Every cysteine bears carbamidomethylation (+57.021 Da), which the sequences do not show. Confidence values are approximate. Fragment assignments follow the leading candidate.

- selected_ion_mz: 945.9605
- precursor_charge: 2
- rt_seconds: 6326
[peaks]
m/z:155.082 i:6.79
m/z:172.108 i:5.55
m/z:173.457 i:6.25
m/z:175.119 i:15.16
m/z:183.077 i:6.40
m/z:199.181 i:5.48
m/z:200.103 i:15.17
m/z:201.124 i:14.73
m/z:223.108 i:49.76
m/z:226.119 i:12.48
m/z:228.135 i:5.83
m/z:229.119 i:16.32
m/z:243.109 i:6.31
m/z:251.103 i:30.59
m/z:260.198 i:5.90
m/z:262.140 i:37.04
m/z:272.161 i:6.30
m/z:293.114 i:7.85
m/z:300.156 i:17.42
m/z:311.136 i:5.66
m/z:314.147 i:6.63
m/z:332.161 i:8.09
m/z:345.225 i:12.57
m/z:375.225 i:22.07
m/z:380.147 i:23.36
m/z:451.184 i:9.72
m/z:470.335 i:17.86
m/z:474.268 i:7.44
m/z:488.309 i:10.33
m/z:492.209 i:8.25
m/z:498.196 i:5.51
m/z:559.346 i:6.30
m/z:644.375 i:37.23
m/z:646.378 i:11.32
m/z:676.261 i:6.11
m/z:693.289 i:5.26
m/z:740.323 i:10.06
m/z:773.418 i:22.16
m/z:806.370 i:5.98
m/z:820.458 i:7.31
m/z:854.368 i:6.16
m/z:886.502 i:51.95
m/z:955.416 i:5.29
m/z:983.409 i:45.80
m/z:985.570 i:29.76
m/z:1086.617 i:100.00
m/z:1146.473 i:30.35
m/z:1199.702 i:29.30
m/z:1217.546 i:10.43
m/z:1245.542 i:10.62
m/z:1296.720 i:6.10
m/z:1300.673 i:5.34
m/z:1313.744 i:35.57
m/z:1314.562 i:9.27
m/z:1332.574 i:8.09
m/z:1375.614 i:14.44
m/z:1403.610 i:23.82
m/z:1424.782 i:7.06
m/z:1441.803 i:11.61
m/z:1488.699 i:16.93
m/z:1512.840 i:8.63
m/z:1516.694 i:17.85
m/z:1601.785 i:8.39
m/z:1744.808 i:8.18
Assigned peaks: 262.140 is y_2, 375.225 is y_3, 488.309 is y_4, 559.346 is y_5, 646.378 is y_6, 498.196 is b_4, 740.323 is b_6, 854.368 is b_7, 983.409 is b_8, 492.209 is b_8++, 1146.473 is b_9, 1245.542 is b_10, 1332.574 is b_11, 1403.610 is b_12, 1516.694 is b_13, 1744.808 is b_15, 1314.562 is b_11-H2O, 955.416 is a_8, 1217.546 is a_10, 1375.614 is a_12, 1488.699 is a_13, 272.161 is internal SAL
Call: EN(-nh3)DRIENEYVSALLDK
Match probability: 65%
Alternative assignments: another sequence or form 35%
Observed mass: 1889.906 Da

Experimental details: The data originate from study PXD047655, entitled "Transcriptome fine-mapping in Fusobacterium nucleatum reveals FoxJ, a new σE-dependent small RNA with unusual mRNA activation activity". The material is from Fusobacterium nucleatum subsp. nucleatum ATCC 23726. Conditions of this sample: strain: ATCC 23726; material: cells; genome: NZ_CP028109.1. Digestion was done with trypsin. Fragment spectra were generated by HCD and measured on Orbitrap Fusion.